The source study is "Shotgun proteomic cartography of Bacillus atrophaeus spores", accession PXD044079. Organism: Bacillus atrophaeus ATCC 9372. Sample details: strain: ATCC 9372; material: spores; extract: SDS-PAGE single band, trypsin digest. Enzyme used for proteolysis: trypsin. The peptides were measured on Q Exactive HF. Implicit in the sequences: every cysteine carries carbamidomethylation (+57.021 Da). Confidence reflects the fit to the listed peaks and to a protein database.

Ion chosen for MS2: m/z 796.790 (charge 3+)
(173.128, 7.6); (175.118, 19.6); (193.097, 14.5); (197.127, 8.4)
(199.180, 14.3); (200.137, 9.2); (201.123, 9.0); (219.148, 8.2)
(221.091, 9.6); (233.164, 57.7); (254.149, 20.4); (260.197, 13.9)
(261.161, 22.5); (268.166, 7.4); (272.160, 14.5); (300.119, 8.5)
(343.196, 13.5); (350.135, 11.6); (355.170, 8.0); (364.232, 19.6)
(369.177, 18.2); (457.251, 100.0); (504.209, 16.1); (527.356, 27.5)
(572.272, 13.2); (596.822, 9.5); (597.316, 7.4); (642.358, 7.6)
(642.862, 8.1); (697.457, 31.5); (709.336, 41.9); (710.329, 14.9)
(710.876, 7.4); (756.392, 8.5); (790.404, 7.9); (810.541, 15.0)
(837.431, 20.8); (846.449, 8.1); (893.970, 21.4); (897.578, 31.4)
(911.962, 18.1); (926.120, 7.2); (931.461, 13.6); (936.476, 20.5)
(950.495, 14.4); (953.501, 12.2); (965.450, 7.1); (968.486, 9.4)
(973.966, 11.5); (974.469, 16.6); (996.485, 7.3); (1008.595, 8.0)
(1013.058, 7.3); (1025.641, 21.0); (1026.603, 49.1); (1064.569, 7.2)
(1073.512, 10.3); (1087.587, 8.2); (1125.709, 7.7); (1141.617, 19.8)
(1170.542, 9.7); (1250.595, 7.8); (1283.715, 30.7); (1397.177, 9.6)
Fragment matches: {"y7": 697.457, "y9": 897.578, "y5": 527.356, "y10": 1025.641, "b15-H2O^2": 837.431, "b8": 936.476, "b3": 364.232, "y8": 810.541, "a2": 199.180, "y2": 260.197, "b15^2": 846.449, "y10-NH3": 1008.595, "internal GLP": 268.166, "b10^2": 597.316, "y19^2": 1013.058, "b9": 1064.569}
Candidate: IIHTQDDLKEAVQSLGLPAVLK
How sure: 0.90
PTMs: none; Chemical formula: C107H182N28O33; Calculated mass: 2387.3424 Da; Matched intensity: 25%; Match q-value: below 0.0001; Residues the ladder does not order: I1-H3, T4-L8, A11-V12, G16-L17, P18-V20, L21-K22